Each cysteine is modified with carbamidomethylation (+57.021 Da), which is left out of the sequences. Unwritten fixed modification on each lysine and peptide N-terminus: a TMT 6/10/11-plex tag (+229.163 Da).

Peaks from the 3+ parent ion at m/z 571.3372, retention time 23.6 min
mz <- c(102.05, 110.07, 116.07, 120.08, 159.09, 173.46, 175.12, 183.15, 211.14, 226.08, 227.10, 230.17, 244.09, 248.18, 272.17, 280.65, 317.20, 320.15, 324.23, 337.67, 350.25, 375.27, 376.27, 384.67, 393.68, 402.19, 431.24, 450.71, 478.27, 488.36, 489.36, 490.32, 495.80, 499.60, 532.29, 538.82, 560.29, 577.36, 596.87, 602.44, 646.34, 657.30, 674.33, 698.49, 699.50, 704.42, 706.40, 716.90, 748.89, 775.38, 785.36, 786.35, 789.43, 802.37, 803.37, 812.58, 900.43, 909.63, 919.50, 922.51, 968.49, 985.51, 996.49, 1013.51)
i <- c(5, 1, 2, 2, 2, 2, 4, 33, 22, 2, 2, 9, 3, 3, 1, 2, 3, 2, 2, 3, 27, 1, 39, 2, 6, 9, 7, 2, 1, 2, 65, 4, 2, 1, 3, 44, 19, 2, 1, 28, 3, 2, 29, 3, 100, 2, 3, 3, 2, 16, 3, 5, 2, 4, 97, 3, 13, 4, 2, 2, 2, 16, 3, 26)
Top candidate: SNENEPLPLIK, firm, 99%
Modifications: only the fixed ones
Error: -1.4 ppm
Explained intensity: 83%
Bond coverage: 10 of 10
Protein match: DJ-1/PfpI domain-containing protein (CTHT_0033250, G0S5K2)
Location: 101-111
Taxon: Chaetomium thermophilum
Residues the ladder does not order: none
Fragment matches: imm. E (102.05); int. PL-CO (183.15); int. PL (211.14); int. NE-H2O (226.08); int. EP (227.10); cleaved tag (230.17); int. NE (244.09); b1+ (317.20); int. LPL (324.23); y4++ (350.25); y1+ (376.27); b2+ (431.24); y2+ (489.36); a3+ (532.29); b3+ (560.29); y3+ (602.44); a4+ (646.34); b4-NH3+ (657.30); b4+ (674.33); y4+ (699.50); a5+ (775.38); b5-H2O+ (785.36); b5-NH3+ (786.35); b5+ (803.37); y5+ (812.58); b6+ (900.43); y6+ (909.63); a7+ (985.51); b7-NH3+ (996.49); b7+ (1013.51)

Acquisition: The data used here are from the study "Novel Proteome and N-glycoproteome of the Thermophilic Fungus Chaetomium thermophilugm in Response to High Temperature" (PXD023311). The material is from Thermochaetoides thermophila. Recorded for this sample: strain: CGMCC 3.17990; material: mycelium; medium: CCM medium; time: 3 days growth; temperature: 30, 50 and 55 °C mixed in one TMT set; fraction: 15. Proteolysis: trypsin. The fragmentation method was HCD, and the measurements were made on Q Exactive Plus.